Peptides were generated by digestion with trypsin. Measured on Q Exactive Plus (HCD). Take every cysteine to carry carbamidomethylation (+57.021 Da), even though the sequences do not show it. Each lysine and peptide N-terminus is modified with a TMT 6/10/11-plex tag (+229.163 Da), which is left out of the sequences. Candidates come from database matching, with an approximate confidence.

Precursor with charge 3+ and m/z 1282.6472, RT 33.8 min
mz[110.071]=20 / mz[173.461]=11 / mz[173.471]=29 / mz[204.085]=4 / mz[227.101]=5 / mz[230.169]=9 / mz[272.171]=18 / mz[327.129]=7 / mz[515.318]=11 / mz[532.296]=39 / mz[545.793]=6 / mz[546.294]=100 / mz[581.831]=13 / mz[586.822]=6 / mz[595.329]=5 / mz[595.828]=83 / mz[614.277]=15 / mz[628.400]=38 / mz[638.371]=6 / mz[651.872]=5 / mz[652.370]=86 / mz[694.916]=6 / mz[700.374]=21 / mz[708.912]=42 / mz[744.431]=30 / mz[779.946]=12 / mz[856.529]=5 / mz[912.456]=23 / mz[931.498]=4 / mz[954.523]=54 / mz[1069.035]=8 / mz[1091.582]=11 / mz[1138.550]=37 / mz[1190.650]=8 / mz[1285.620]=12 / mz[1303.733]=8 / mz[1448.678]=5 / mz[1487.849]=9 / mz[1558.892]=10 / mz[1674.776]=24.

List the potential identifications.
WVIPNDHVLLAAPGVSASDPEYFPEPDLWEPR
Est. probability: 0.99
Close rivals: n/a

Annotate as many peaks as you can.
| m/z | ion |
|---|---|
| 110.071 | imm. H |
| 227.101 | int PE |
| 230.169 | tag ion |
| 272.171 | y2 |
| 327.129 | int PND |
| 515.318 | b2 |
| 546.294 | b7^2 |
| 586.822 | b8-H2O^2 |
| 595.828 | b8^2 |
| 628.400 | b3 |
| 652.370 | b9^2 |
| 700.374 | y5 |
| 708.912 | b10^2 |
| 744.431 | b11^2 |
| 779.946 | b12^2 |
| 912.456 | y7 |
| 954.523 | b6 |
| 1091.582 | b7 |
| 1138.550 | y9 |
| 1190.650 | b8 |
| 1285.620 | y10 |
| 1303.733 | b9 |
| 1448.678 | y11 |
| 1487.849 | b11 |
| 1558.892 | b12 |
| 1674.776 | y13 |

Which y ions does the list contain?
y2, y5, y7, y9, y10, y11 and y13.